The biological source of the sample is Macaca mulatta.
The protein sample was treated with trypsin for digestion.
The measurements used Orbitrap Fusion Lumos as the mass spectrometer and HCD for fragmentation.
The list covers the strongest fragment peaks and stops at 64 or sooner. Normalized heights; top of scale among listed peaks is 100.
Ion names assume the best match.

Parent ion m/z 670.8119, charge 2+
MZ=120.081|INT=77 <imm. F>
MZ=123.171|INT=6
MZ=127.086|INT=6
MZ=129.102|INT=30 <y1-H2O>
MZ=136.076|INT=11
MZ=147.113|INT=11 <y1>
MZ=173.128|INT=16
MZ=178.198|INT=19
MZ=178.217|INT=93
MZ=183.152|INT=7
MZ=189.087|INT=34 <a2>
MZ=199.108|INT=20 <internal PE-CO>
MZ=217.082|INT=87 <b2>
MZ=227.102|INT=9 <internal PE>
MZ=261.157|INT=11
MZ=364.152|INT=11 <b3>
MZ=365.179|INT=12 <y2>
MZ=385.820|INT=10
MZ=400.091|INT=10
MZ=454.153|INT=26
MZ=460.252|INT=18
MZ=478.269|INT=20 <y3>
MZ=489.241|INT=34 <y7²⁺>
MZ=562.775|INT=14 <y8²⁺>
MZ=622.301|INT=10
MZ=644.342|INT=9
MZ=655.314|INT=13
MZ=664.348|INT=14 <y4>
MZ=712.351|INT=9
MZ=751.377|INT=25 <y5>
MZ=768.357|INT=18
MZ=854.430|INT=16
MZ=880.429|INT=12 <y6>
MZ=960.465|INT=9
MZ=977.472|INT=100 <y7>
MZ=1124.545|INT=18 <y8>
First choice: SEFPESWLW(diox)K
Posterior probability: 0.90
Modifications: dioxidation on W9
Chemical formula: C64H85N13O19
Monoisotopic mass: 1339.6085 Da
Cleavages seen: 8 of 9
Precursor neutral mass: 1339.609 Da
Residues the ladder does not order: S1-E2